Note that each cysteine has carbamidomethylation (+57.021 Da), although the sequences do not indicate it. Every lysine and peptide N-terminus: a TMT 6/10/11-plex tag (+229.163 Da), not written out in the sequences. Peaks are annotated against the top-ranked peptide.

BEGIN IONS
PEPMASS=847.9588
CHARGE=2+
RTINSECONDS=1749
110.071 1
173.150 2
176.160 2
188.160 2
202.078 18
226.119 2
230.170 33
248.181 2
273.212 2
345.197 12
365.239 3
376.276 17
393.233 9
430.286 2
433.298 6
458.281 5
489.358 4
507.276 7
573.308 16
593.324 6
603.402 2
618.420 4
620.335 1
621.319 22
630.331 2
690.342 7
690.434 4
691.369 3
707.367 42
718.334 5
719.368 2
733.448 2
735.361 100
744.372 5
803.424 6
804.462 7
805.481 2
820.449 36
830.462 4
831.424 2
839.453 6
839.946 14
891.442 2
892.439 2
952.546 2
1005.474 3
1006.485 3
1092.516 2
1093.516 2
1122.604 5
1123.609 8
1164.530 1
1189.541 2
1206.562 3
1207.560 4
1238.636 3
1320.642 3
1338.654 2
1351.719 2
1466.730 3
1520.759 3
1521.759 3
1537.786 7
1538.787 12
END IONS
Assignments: y1 +K 376.276 | y2 +I 489.358 | y3 +N 603.402 | y4 +S 690.434 | y8 1122.604 | b1 +D 345.197 | b2 +L 458.281 | b3 +D 573.308 | b4 +G 630.331 | b5 +N 744.372 | b6 +F 891.442 | b7 +N 1005.474 | b8 +S 1092.516 | b9 +N 1206.562 | b9-NH3 1189.541 | a2 430.286 | precursor-NH3²⁺ 839.453 | cleaved tag 230.170 | b7 M+1 1006.485 | b8 M+1 1093.516
Assignment: DLDGNFNSNIK
Confidence: 99%
Formula: C68[13C]8H121N17[15N]2O24 | Precursor mass error: -0.6 ppm | Matched intensity: 26% | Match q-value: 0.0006

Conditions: The sample was taken from Chryseobacterium sp. P567. The sample: strain: WX1; material: cells; time: 24 h; medium: doxycycline degradation medium. Proteolysis: trypsin. Recorded with HCD fragmentation (instrument: Orbitrap Exploris 480).